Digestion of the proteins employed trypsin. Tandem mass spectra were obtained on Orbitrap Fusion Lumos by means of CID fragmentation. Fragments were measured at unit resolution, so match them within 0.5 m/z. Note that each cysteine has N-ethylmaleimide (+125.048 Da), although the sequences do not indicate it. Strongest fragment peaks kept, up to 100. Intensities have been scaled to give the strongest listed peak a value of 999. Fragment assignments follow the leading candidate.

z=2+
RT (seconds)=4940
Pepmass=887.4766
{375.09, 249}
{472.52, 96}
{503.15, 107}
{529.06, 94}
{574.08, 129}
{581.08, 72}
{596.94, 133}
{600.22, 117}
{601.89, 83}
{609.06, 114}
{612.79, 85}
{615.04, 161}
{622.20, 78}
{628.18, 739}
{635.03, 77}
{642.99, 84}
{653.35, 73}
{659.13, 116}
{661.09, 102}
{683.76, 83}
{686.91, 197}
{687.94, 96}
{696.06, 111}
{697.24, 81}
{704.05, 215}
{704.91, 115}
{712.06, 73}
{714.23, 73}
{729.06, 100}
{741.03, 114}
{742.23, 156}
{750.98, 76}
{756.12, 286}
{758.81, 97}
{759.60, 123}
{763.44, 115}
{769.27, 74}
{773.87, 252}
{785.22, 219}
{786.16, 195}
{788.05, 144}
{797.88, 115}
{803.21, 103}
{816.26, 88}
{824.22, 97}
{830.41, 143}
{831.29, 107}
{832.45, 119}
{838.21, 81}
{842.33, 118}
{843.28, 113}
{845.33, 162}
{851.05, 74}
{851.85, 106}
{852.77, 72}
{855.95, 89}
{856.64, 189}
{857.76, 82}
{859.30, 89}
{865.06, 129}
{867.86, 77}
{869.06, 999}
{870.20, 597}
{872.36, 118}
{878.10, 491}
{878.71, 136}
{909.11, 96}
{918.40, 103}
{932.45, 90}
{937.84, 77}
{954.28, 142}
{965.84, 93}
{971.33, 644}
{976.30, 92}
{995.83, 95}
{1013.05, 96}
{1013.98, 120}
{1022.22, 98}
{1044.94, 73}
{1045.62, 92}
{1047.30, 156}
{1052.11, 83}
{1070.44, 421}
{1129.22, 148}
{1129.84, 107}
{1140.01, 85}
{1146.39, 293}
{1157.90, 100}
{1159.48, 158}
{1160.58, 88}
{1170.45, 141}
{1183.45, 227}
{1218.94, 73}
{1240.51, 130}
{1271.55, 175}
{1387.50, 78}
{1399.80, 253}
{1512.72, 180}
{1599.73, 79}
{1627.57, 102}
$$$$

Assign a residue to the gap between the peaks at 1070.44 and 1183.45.
Gap 113.01: leucine or isoleucine (L/I), residue mass 113.08.

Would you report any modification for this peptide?
No, there is none to report.

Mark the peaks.
y3 (375.09) | b5-NH3 (574.08) | y6 (628.18) | y7 (742.23) | y14²⁺ (773.87) | b7-H2O (785.22) | b7 (803.21) | p-H2O²⁺ (878.10) | b8 (918.40) | y9-NH3 (954.28) | y9 (971.33) | y10 (1070.44) | b10 (1146.39) | y11 (1183.45) | b14 (1512.72) | b15 (1599.73)

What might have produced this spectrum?
QVYSLLVDNNPGVLSR (confident, 99%)

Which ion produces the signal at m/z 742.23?
The ion y7 accounts for m/z 742.23: the last 7 residues (NPGVLSR), charge 1+.

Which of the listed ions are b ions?
b7, b8, b10, b14 and b15.

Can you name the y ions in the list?
y3, y6, y7, y9, y10, y11 and y14.